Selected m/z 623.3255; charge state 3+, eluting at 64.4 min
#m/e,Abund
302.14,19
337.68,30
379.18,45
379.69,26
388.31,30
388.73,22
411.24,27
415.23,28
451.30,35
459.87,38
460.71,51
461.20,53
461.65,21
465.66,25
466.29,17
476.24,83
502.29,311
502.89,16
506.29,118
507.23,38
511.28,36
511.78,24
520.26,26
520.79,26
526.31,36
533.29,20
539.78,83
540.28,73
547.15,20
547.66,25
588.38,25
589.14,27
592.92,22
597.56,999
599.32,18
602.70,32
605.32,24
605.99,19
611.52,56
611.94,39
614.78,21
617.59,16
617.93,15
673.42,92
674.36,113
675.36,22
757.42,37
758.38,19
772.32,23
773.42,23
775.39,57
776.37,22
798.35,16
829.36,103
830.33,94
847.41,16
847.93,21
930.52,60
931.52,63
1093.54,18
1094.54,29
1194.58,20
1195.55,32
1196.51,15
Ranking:
1. (tmtpro)-SNPATYTGVFDHVR	confident, 99%
Modified residues: a TMTpro tag on the N-terminus
Molecular formula: C77[13C]7H127N21[15N]2O25
Precursor mass error: -0.1 ppm
Explained intensity: 57%
Labelled peaks: 411.24: y3, 526.31: y4, 673.42: y5, 772.32: y6, 829.36: y7, 415.23: y7 2+, 930.52: y8, 465.66: y8 2+, 1093.54: y9, 1194.58: y10, 597.56: y10 2+, 506.29: b2, 674.36: b4, 775.39: b5, 520.26: b7 2+, 1195.55: b9, 757.42: b5-H2O, 511.28: b7-H2O 2+, 539.78: b8-H2O 2+, 507.23: b2 isotope, 675.36: b4 isotope, 758.38: b5-H2O isotope, 776.37: b5 isotope, 1196.51: b9 isotope

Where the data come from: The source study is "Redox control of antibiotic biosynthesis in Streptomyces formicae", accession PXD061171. Biological source: Streptomyces formicae. Conditions of this sample: material: whole-cell biomass; medium: SFM agar; time: 5 days growth. Digested with trypsin. The fragmentation method was CID, and the measurements were made on Orbitrap Eclipse. Fragment tolerance: 0.5 m/z.